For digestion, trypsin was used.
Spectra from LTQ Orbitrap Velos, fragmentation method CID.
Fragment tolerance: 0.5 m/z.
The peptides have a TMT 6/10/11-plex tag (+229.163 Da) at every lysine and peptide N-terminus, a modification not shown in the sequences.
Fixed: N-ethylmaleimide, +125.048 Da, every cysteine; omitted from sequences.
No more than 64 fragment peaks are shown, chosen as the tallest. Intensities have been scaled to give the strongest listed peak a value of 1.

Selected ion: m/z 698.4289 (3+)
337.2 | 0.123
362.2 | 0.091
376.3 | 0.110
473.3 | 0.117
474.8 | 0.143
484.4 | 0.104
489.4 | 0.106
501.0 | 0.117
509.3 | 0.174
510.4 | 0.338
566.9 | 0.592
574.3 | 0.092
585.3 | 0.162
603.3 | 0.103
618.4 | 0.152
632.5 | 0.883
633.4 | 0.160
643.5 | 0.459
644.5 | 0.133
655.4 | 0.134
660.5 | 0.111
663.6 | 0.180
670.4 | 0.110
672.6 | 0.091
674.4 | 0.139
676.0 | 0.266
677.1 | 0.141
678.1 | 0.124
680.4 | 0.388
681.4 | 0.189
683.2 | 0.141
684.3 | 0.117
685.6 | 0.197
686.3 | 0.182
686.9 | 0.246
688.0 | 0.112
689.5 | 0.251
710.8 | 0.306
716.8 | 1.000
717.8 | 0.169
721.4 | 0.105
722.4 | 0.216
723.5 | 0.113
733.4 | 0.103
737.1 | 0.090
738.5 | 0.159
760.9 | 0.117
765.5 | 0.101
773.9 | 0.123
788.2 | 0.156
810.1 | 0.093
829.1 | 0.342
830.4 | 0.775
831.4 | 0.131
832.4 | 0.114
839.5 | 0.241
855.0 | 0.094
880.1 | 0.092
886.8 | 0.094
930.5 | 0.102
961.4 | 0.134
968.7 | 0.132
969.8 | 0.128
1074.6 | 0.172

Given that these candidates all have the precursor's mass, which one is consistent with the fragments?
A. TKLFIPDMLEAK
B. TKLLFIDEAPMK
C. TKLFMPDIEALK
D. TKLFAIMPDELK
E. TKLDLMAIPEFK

TKLFAIMPDELK, labeled D. b and y ions matched: 3 for A, 1 for B, 4 for C, 13 for D and 3 for E.

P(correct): 99%
Fragment assignments: [(376.3, "y1 +K"), (489.4, "y2 +L"), (618.4, "y3 +E"), (733.4, "y4 +D"), (830.4, "y5 +P"), (961.4, "y6 +M"), (1074.6, "y7 +I"), (510.4, "b5^2"), (566.9, "b6^2 +I"), (632.5, "b7^2 +M"), (738.5, "b9^2 +PD"), (660.5, "a2"), (831.4, "y5 M+1")]